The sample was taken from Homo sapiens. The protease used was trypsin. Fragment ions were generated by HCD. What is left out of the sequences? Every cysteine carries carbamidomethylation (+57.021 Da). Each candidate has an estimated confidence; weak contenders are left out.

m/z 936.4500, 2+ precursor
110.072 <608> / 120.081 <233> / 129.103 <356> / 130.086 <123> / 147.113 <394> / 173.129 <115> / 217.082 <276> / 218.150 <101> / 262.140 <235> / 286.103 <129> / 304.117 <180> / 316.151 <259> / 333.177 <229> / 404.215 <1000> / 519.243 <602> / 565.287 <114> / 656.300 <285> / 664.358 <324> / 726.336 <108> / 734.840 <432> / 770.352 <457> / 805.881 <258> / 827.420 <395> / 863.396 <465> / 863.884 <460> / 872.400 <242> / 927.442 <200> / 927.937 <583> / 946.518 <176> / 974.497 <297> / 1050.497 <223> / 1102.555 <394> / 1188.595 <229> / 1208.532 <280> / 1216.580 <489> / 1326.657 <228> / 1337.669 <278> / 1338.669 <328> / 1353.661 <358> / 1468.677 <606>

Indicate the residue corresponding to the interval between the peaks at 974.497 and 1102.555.
Gap: 128.058 | Match: glutamine (Q) | Residue mass: 128.059

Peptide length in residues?
Residues: 16.

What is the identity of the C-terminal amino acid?
Lysine, written K.

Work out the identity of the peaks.
y4 404.215, imm. H 110.072, b12 1468.677, y5 519.243, prec-NH3²⁺ 927.937, b10 1216.580, b15²⁺ 863.396, y7 770.352, b12²⁺ 734.840, b7 827.420, y1 147.113, b9 1102.555, b11 1353.661, y1-H2O 129.103, b6 664.358, b8 974.497, y6 656.300, y10 1208.532, y3-NH3 316.151, b14²⁺ 805.881, y2 262.140, imm. F 120.081, a10 1188.595, y3 333.177, prec-H2O²⁺ 927.442, y1-NH3 130.086, b5 565.287, b12-NH3²⁺ 726.336

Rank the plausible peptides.
RGFGFVYFQNHDAADK (0.99)